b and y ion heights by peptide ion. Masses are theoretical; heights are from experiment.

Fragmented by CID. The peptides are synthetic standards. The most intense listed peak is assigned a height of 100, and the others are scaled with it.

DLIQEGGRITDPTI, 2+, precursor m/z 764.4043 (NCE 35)
229.118; 0.8 [b2]
233.150; 1.8 [y2]
330.202; 45.4 [y3]
342.202; 2.2 [b3]
435.227; 0.2 [b8++]
445.229; 16.2 [y4]
465.256; 0.1 [y9++]
470.261; 1.0 [b4]
491.769; 0.2 [b9++]
542.293; 0.5 [b10++]
546.277; 6.5 [y5]
593.807; 5.5 [y11++]
599.304; 6.3 [b5]
648.333; 3.9 [b12++]
650.349; 8.0 [y12++]
656.325; 1.7 [b6]
659.361; 7.3 [y6]
698.857; 21.9 [b13++]
706.891; 0.9 [y13++]
713.346; 1.3 [b7]
815.462; 2.1 [y7]
869.448; 10.4 [b8]
872.484; 3.4 [y8]
929.505; 12.4 [y9]
982.532; 20.3 [b9]
1058.548; 7.0 [y10]
1083.579; 37.8 [b10]
1186.606; 4.6 [y11]
1198.606; 100.0 [b11]
1295.659; 0.4 [b12]
1299.690; 0.3 [y12]
1396.707; 0.3 [b13]
1412.774; 0.1 [y13]

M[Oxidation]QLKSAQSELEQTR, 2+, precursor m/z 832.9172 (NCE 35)
276.101; 7.9 [b2]
276.167; 7.9 [y2]
389.185; 19.7 [b3]
402.208; 0.1 [b7++]
404.225; 9.9 [y3]
510.245; 1.7 [b9++]
517.280; 3.7 [b4]
531.265; 0.3 [y9++]
533.268; 9.7 [y4]
566.787; 0.6 [b10++]
604.312; 5.5 [b5]
631.308; 1.4 [b11++]
638.828; 11.8 [y11++]
646.352; 20.1 [y5]
675.349; 4.6 [b6]
695.338; 23.9 [b12++]
695.370; 23.9 [y12++]
759.400; 4.1 [y13++]
775.394; 9.8 [y6]
803.408; 7.3 [b7]
862.427; 27.3 [y7]
890.440; 2.2 [b8]
990.485; 21.4 [y8]
1019.483; 5.0 [b9]
1061.522; 32.6 [y9]
1132.567; 4.0 [b10]
1148.554; 100.0 [y10]
1261.609; 5.4 [b11]
1276.649; 34.0 [y11]
1389.668; 13.3 [b12]
1389.733; 13.3 [y12]
1490.716; 2.0 [b13]
1517.792; 0.4 [y13]

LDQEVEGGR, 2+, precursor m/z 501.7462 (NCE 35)
175.119; 2.4 [y1]
209.606; 0.3 [y4++]
229.118; 19.4 [b2]
232.140; 5.1 [y2]
289.162; 53.8 [y3]
357.177; 18.5 [b3]
387.691; 1.5 [y7++]
418.204; 100.0 [y4]
445.204; 8.3 [y8++]
486.219; 23.0 [b4]
517.273; 71.0 [y5]
585.288; 34.5 [b5]
646.315; 52.0 [y6]
714.330; 20.0 [b6]
771.352; 2.6 [b7]
774.374; 37.1 [y7]
828.373; 2.0 [b8]
889.401; 13.7 [y8]